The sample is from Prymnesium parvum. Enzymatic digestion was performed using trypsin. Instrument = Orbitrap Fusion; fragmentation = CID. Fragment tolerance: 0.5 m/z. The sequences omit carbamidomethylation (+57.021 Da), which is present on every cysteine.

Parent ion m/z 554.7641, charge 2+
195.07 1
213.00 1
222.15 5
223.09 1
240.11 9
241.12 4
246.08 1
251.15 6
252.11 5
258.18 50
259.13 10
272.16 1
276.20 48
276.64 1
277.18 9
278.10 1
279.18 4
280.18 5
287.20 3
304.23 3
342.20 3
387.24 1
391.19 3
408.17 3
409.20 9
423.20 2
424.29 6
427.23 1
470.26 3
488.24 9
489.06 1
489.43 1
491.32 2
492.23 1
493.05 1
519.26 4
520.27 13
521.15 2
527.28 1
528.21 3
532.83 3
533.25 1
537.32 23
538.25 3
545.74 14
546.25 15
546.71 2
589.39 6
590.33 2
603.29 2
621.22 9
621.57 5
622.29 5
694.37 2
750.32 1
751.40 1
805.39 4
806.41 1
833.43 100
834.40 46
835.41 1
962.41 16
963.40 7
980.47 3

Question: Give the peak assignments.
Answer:
  258.18 y2-H2O
  276.20 y2 or a2
  287.20 b2-NH3
  304.23 b2
  470.26 y4-H2O
  488.24 y4
  489.06 y4 M+1
  520.27 b4
  521.15 b4 M+1
  545.74 p-H2O 2+
  589.39 y5
  590.33 y5 M+1
  621.22 b5
  833.43 b7
  834.40 b7 M+1
  962.41 b8
  963.40 b8 M+1

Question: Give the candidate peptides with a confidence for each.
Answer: FRSETPDEK [0.99]

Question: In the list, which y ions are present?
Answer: y4 and y5.

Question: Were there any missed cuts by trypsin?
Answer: After R2; 1 in total.

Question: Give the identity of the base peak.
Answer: Assignment for m/z 833.43: b7, i.e. the first 7 residues (FRSETPD), charge 1+.

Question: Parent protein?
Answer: Gfo/Idh/MocA-like oxidoreductase N-terminal domain-containing protein (AB1Y20_012097, A0AB34IR29), residues 343 to 351.